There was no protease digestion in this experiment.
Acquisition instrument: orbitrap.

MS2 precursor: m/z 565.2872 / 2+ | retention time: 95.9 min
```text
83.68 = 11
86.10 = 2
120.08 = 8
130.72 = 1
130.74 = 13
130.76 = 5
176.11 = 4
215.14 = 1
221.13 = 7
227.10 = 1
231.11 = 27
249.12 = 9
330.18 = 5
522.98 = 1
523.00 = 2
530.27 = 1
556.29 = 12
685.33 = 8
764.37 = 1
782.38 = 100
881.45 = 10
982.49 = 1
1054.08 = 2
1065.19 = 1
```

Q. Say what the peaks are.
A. 556.29: y4 | 685.33: y5 | 782.38: y6 | 881.45: y7 | 982.49: y8 | 249.12: b2 | 764.37: y6-H2O | 231.11: b2-H2O | 330.18: b3-H2O | 221.13: a2 | 227.10: PE internal | 530.27: PEFR internal | 120.08: imm(F)

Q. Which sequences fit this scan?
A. FTVPEFRSF
Estimated probability: 99%
Also possible: nothing close

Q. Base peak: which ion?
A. The peak at m/z 782.38 comes from y6, that is, the last 6 residues (PEFRSF), charge 1+.

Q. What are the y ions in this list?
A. y4, y5, y6, y7 and y8.

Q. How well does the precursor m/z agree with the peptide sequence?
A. m/z (calc) = 565.2875; error = -0.5 ppm.